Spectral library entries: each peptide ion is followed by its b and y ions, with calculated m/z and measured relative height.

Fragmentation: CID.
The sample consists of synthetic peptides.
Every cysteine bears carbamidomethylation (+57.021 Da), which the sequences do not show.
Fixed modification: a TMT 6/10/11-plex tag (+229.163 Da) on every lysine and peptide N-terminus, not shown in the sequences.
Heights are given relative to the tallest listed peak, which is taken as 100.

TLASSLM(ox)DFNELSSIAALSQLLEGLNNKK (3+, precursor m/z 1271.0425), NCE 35
1243.733[100] [y19²⁺]
1064.550[39] [b8]
1567.787[39] [b12]
424.292[33] [y3²⁺]
802.487[33] [b6]
1211.618[33] [b9]
1431.802[33] [y22²⁺]
1505.320[33] [y23²⁺]
1702.026[28] [y11]
566.366[22] [y6²⁺]
851.517[22] [y11²⁺]
943.577[22] [y13²⁺]
961.620[22] [y4]
1131.725[22] [y6]
376.276[17] [y1]
847.577[17] [y3]
949.523[17] [b7]
1079.154[17] [y16²⁺]
1300.755[17] [y20²⁺]
1325.661[17] [b10]
1373.852[17] [y8]
1454.703[17] [b11]
1561.862[17] [y24²⁺]
1614.994[17] [y10]
1886.147[17] [y13]
444.302[11] [b2]
515.339[11] [b3]
602.371[11] [b4]
689.403[11] [b5]
733.534[11] [y2]
808.001[11] [y10²⁺]
908.059[11] [y12²⁺]
979.096[11] [y14²⁺]
1074.703[11] [y5]
1122.670[11] [y17²⁺]
1179.212[11] [y18²⁺]
1260.768[11] [y7]
1486.936[11] [y9]
1648.894[11] [y26²⁺]
1654.820[11] [b13]
1741.852[11] [b14]
1854.936[11] [b15]
1925.973[11] [b16]
1815.110[6] [y12]

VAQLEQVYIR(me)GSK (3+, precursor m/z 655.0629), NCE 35
817.975[100] [y12²⁺]
520.329[43] [y3]
597.364[34] [y8²⁺]
770.461[20] [b5]
528.334[18] [b3]
782.456[17] [y11²⁺]
898.520[17] [b6]
803.530[16] [y5]
641.418[15] [b4]
718.427[15] [y10²⁺]
997.588[14] [b7]
329.239[13] [b1]
400.276[8] [b2]
722.430[8] [b10²⁺]
1160.651[8] [b8]
463.308[7] [y2]
376.276[6] [y1]
661.885[5] [y9²⁺]
794.456[4] [b12²⁺]
966.593[4] [y6]
1273.735[4] [b9]
533.335[3] [y7²⁺]
483.800[2] [y6²⁺]
690.446[2] [y4]
1193.720[2] [y8]
1322.763[2] [y9]
345.727[1] [y4²⁺]
402.269[1] [y5²⁺]
1065.662[1] [y7]
1435.847[1] [y10]

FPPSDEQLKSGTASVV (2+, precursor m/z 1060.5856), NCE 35
872.470[100] [y15²⁺]
1002.046[47] [b15²⁺]
952.512[40] [b14²⁺]
1743.933[32] [y15]
773.403[27] [b5]
1347.768[23] [y11]
873.477[18] [b12²⁺]
377.239[16] [b1]
908.996[15] [b13²⁺]
750.927[12] [b9²⁺]
977.583[8] [y8]
822.953[7] [b11²⁺]
794.443[6] [b10²⁺]
902.446[6] [b6]
1218.725[5] [y10]
1030.504[4] [b7]
1646.880[4] [y14]
823.944[3] [y14²⁺]
1090.667[3] [y9]
1143.588[3] [b8]
474.291[2] [b2]
731.901[2] [y12²⁺]
775.417[2] [y13²⁺]
1462.795[2] [y12]
1500.846[2] [b9]
1549.827[2] [y13]
1745.947[2] [b12]
620.325[1] [y7]
658.376[1] [b4]
1587.878[1] [b10]
1644.900[1] [b11]

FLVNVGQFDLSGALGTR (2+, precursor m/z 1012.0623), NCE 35
774.447[100] [y8]
1221.622[78] [y12]
1249.678[61] [b9]
802.502[52] [b5]
1434.734[52] [y14]
703.434[48] [b4]
589.391[43] [b3]
661.363[43] [y7]
490.323[39] [b2]
377.239[35] [b1]
889.474[30] [y9]
987.582[30] [b7]
1320.691[26] [y13]
1533.802[26] [y15]
1646.886[22] [y16]
1036.542[13] [y10]
1134.651[13] [b8]
859.524[9] [b6]
1164.601[9] [y11]
1362.762[9] [b10]
1849.006[9] [b16]
446.272[4] [y4]
574.331[4] [y6]
1449.794[4] [b11]
1577.853[4] [b13]

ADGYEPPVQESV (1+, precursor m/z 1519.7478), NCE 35
755.393[100] [y7]
765.362[97] [b5]
1315.637[35] [b10]
1186.594[28] [b9]
1058.536[26] [b8]
636.319[18] [b4]
1402.669[14] [b11]
862.414[12] [b6]
1104.521[7] [y10]
473.256[4] [b3]
959.467[3] [b7]
658.341[2] [y6]
884.436[1] [y8]
1219.548[1] [y11]

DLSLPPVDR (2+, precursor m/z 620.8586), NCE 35
658.397[100] [b4]
583.320[64] [y5]
1066.598[60] [b8]
545.313[44] [b3]
345.197[42] [b1]
896.520[42] [y8]
783.436[31] [y7]
458.281[20] [b2]
696.404[15] [y6]
951.571[10] [b7]
755.450[7] [b5]
175.119[6] [y1]
486.267[6] [y4]
290.146[3] [y2]
852.503[1] [b6]

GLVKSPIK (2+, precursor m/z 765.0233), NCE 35
586.413[100] [y3]
673.445[98] [y4]
856.602[78] [b4]
376.276[76] [y1]
577.389[69] [b7²⁺]
1153.771[63] [b7]
1030.703[55] [y5]
943.634[54] [b5]
499.344[36] [b3]
1129.771[35] [y6]
400.276[31] [b2]
621.931[28] [y7²⁺]
515.855[25] [y5²⁺]
287.192[15] [b1]
472.321[12] [b5²⁺]
565.389[12] [y6²⁺]
489.360[11] [y2]
428.805[7] [b4²⁺]
1242.855[4] [y7]
1040.687[3] [b6]
520.847[1] [b6²⁺]

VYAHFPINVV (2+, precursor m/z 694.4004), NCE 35
635.861[100] [b9²⁺]
586.327[75] [b8²⁺]
847.466[63] [b5]
424.237[24] [b5²⁺]
541.334[23] [y5]
700.398[15] [b4]
529.305[14] [b7²⁺]
563.339[10] [b3]
530.285[7] [y9²⁺]
472.763[5] [b6²⁺]
1057.603[4] [b7]
492.302[2] [b2]
329.239[1] [b1]
331.198[1] [y3]
688.403[1] [y6]
825.462[1] [y7]
1059.562[1] [y9]

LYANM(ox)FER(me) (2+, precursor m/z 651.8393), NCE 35
1114.544[100] [b7]
960.424[88] [y7]
343.254[65] [b1]
506.318[45] [b2]
691.398[39] [b4]
797.361[34] [y6]
838.433[26] [b5]
577.355[24] [b3]
985.501[17] [b6]
189.135[15] [y1]
726.324[14] [y5]
612.281[10] [y4]
465.246[7] [y3]
318.177[5] [y2]

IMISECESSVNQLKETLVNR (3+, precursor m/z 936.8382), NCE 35
1233.630[100] [y19²⁺]
1111.568[65] [y17²⁺]
1317.698[55] [b19²⁺]
858.994[40] [y13²⁺]
1168.110[35] [y18²⁺]
474.295[30] [b2]
602.362[30] [y5]
722.428[30] [y10²⁺]
803.453[30] [b5]
1003.531[30] [y15²⁺]
587.379[25] [b3]
1039.555[25] [b14²⁺]
1088.662[25] [y7]
343.254[20] [b1]
674.411[20] [b4]
815.478[20] [y12²⁺]
1092.527[20] [b7]
1260.676[20] [b18²⁺]
544.835[15] [y7²⁺]
731.405[15] [y6]
1104.076[15] [b15²⁺]
1154.600[15] [b16²⁺]
1201.747[15] [y8]
1211.142[15] [b17²⁺]
601.377[10] [y8²⁺]
665.406[10] [y9²⁺]
771.962[10] [y11²⁺]
963.484[10] [b6]
1068.052[10] [y16²⁺]
1179.559[10] [b8]
1329.805[10] [y9]
1443.848[10] [y10]
1716.981[10] [y13]
501.314[5] [y4]
923.515[5] [y14²⁺]
1266.591[5] [b9]
1365.659[5] [b10]
1479.702[5] [b11]

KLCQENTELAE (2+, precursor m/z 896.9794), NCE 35
731.392[100] [b8²⁺]
787.934[77] [b9²⁺]
823.453[62] [b10²⁺]
666.871[11] [b7²⁺]
616.347[8] [b6²⁺]
559.326[6] [b5²⁺]
1117.644[4] [b5]
587.428[3] [b1]
700.512[3] [b2]
988.601[2] [b4]
1231.687[2] [b6]
1332.735[2] [b7]
1461.777[2] [b8]